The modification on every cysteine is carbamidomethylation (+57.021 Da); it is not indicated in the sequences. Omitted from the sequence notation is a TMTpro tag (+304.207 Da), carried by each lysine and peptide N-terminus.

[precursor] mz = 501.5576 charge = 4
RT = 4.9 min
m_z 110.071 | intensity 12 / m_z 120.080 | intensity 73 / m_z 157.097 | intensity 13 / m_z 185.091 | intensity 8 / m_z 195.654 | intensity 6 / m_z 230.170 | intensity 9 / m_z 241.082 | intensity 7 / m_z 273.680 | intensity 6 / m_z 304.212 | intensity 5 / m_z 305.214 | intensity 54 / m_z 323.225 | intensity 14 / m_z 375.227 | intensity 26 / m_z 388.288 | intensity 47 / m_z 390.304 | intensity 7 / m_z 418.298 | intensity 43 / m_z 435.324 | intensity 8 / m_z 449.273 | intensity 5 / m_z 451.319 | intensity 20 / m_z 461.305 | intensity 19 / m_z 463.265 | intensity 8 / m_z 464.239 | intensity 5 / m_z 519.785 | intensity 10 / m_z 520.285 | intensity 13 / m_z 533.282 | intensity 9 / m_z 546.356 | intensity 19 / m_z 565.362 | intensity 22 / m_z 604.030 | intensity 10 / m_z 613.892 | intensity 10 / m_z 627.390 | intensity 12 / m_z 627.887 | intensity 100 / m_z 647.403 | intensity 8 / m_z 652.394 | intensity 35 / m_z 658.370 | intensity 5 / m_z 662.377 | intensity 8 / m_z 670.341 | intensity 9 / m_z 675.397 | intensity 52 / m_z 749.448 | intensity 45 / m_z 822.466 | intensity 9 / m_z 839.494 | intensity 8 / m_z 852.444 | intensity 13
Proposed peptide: IQEFKPSNK, 99%
Theoretical neutral mass: 2002.2033 Da
Precursor error: -1.0 ppm
Intensity explained: 68%
Bond coverage: 8 of 8
Protein match: Ubiquitin-like modifier-activating enzyme 6 (UBA6, A0AVT1)
Residues: 792-800
Neutral mass: 2002.201 Da
Interpreted peaks:
| m/z | ion |
|---|---|
| 627.887 | b5++ |
| 120.080 | immonium F |
| 305.214 | cleaved tag |
| 675.397 | b3 |
| 749.448 | y4 |
| 418.298 | b1 |
| 652.394 | y3 |
| 375.227 | y4++ |
| 565.362 | y2 |
| 451.319 | y1 |
| 546.356 | b2 |
| 157.097 | internal-PS-CO |
| 822.466 | b4 |
| 185.091 | internal-PS |
| 647.403 | a3 |
| 390.304 | a1 |
| 658.370 | b3-NH3 |

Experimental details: Derived from Homo sapiens. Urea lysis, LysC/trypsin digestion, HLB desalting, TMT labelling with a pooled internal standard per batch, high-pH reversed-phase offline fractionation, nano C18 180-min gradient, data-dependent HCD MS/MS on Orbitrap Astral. Sample conditions: run type: fraction series; material: spinal cord tissue; extract: high-pH reversed-phase peptide fraction; fraction: 24. Proteolysis was carried out with trypsin. Setup: Orbitrap Astral, HCD.